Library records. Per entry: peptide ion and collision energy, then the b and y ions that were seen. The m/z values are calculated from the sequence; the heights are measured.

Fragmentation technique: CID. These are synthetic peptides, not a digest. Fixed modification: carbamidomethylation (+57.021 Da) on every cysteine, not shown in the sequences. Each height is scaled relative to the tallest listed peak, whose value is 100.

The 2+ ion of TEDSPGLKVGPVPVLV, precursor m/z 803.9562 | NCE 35
- (1180.621 100%) b12
- (745.417 71%) b15++
- (688.875 65%) b14++
- (427.292 54%) y4
- (1174.756 28%) y12
- (680.434 26%) y7
- (907.598 23%) y9
- (927.478 22%) b9
- (587.882 20%) y12++
- (700.315 16%) b7
- (779.503 13%) y8
- (1376.815 11%) y14
- (433.157 9%) b4
- (631.398 7%) y13++
- (639.340 7%) b13++
- (623.413 6%) y6
- (828.410 6%) b8
- (984.500 6%) b10
- (414.709 4%) b8++
- (590.814 4%) b12++
- (1077.703 4%) y11
- (1261.788 3%) y13
- (231.170 2%) y2
- (346.124 2%) b3
- (530.209 2%) b5
- (1020.682 2%) y10
- (526.360 1%) y5
- (587.231 1%) b6

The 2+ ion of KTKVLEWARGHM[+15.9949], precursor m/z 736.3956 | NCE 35
- (653.873 100%) b11++
- (1015.478 54%) y8
- (672.348 45%) y11++
- (773.351 41%) y6
- (621.824 39%) y10++
- (902.394 39%) y7
- (699.440 28%) b6
- (1114.546 26%) y9
- (587.272 21%) y5
- (885.519 16%) b7
- (956.556 14%) b8
- (1112.657 14%) b9
- (516.235 13%) y4
- (570.397 12%) b5
- (1306.738 11%) b11
- (457.313 7%) b4
- (358.245 6%) b3
- (360.134 6%) y3
- (557.777 6%) y9++
- (1169.679 6%) b10
- (1242.641 6%) y10
- (556.832 4%) b9++
- (1343.689 4%) y11
- (230.150 3%) b2
- (508.243 3%) y8++
- (585.343 3%) b10++
- (303.112 2%) y2
- (443.263 2%) b7++
- (478.782 2%) b8++

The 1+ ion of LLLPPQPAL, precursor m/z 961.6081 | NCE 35
- (622.356 100%) y6
- (662.424 20%) b6
- (735.440 17%) y7
- (830.513 6%) b8
- (525.303 2%) y5

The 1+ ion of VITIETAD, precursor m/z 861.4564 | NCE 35
- (728.419 100%) b7
- (657.382 37%) b6
- (556.334 35%) b5
- (649.304 13%) y6
- (427.292 9%) b4
- (548.256 9%) y5
- (435.172 7%) y4
- (314.207 2%) b3

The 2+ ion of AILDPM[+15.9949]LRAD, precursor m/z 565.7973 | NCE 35
- (718.355 100%) y6
- (474.267 96%) y4
- (833.382 67%) y7
- (946.466 60%) y8
- (359.681 56%) y6++
- (413.239 30%) b4
- (499.279 20%) b9++
- (185.128 19%) b2
- (298.213 13%) b3
- (361.183 11%) y3
- (463.760 10%) b8++
- (770.412 8%) b7
- (926.513 7%) b8
- (417.195 5%) y7++
- (530.279 5%) y9++
- (657.328 3%) b6
- (205.082 2%) y2
- (621.302 2%) y5

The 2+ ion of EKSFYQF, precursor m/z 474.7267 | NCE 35
- (392.187 100%) b6++
- (457.208 64%) y3
- (166.086 26%) y1
- (783.367 23%) b6
- (655.309 18%) b5
- (294.145 8%) y2
- (492.245 8%) b4
- (328.158 5%) b5++
- (410.205 5%) y6++